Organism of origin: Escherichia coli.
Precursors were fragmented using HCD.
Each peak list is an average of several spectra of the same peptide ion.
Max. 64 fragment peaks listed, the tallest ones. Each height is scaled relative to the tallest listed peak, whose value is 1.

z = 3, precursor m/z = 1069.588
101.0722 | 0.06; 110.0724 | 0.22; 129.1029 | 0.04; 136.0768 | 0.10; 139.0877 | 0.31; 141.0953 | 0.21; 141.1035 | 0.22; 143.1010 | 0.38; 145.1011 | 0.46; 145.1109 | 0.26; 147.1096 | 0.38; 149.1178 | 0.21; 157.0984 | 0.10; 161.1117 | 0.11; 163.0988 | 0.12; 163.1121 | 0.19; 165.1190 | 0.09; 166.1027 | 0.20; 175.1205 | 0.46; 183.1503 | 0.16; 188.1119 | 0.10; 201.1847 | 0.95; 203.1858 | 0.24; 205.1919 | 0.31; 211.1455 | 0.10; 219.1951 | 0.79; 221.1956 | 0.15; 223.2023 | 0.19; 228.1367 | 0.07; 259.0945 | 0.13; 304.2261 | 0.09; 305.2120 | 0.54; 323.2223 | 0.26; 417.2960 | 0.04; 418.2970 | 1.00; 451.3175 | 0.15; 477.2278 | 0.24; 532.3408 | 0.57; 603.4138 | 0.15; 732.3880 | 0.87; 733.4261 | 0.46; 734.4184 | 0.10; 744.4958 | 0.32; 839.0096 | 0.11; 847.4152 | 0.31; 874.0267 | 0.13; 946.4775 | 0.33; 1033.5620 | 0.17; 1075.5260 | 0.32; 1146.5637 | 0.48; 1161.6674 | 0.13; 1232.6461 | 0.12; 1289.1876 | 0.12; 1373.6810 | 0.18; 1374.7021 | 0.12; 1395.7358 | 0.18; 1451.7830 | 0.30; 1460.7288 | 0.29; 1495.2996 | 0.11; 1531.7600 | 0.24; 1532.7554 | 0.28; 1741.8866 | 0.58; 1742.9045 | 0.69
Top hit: [iTRAQ8plex]-INVIC[Carbamidomethyl]EK[iTRAQ8plex]PLASNLAEVDAAIAC[Carbamidomethyl]AR [confident]
Mods: an iTRAQ 8-plex tag on the N-terminus, carbamidomethylation on C5, an iTRAQ 8-plex tag on K7 and carbamidomethylation on C22
Intensity explained: 52%
Bond coverage: 15 of 23
Protein match: Uncharacterized oxidoreductase YgjR (ygjR, P42599)
Protein positions: 88-111
Protein's organism: Escherichia coli
Stretches of unproven order: V3-I4, C5-E6, P8-L9, N12-L13, A18-I20, A21-A23
Ion assignments:
101.0722 | 0.06 (n/a); 110.0724 | 0.22 (n/a); 129.1029 | 0.04 (n/a); 136.0768 | 0.10 (n/a); 139.0877 | 0.31 (n/a); 141.0953 | 0.21 (n/a); 141.1035 | 0.22 (n/a); 143.1010 | 0.38 (n/a); 145.1011 | 0.46 (n/a); 145.1109 | 0.26 (n/a); 147.1096 | 0.38 (n/a); 149.1178 | 0.21 (n/a); 157.0984 | 0.10 (n/a); 161.1117 | 0.11 (n/a); 163.0988 | 0.12 (n/a); 163.1121 | 0.19 (n/a); 165.1190 | 0.09 (n/a); 166.1027 | 0.20 (n/a); 175.1205 | 0.46 (y1); 183.1503 | 0.16 (int PL-28); 188.1119 | 0.10 (n/a); 201.1847 | 0.95 (n/a); 203.1858 | 0.24 (n/a); 205.1919 | 0.31 (n/a); 211.1455 | 0.10 (int PL); 219.1951 | 0.79 (n/a); 221.1956 | 0.15 (n/a); 223.2023 | 0.19 (n/a); 228.1367 | 0.07 (int NL); 259.0945 | 0.13 (n/a); 304.2261 | 0.09 (n/a); 305.2120 | 0.54 (whole tag); 323.2223 | 0.26 (n/a); 417.2960 | 0.04 (n/a); 418.2970 | 1.00 (b1); 451.3175 | 0.15 (n/a); 477.2278 | 0.24 (y4); 532.3408 | 0.57 (b2); 603.4138 | 0.15 (a3); 732.3880 | 0.87 (y7); 733.4261 | 0.46 (b7(2+)); 734.4184 | 0.10 (n/a); 744.4958 | 0.32 (b4); 839.0096 | 0.11 (n/a); 847.4152 | 0.31 (y8); 874.0267 | 0.13 (b10(2+)); 946.4775 | 0.33 (y9); 1033.5620 | 0.17 (b6); 1075.5260 | 0.32 (y10); 1146.5637 | 0.48 (y11); 1161.6674 | 0.13 (n/a); 1232.6461 | 0.12 (n/a); 1289.1876 | 0.12 (n/a); 1373.6810 | 0.18 (y13); 1374.7021 | 0.12 (y13 M+1); 1395.7358 | 0.18 (n/a); 1451.7830 | 0.30 (n/a); 1460.7288 | 0.29 (y14); 1495.2996 | 0.11 (n/a); 1531.7600 | 0.24 (y15); 1532.7554 | 0.28 (y15 M+1); 1741.8866 | 0.58 (y17); 1742.9045 | 0.69 (y17 M+1)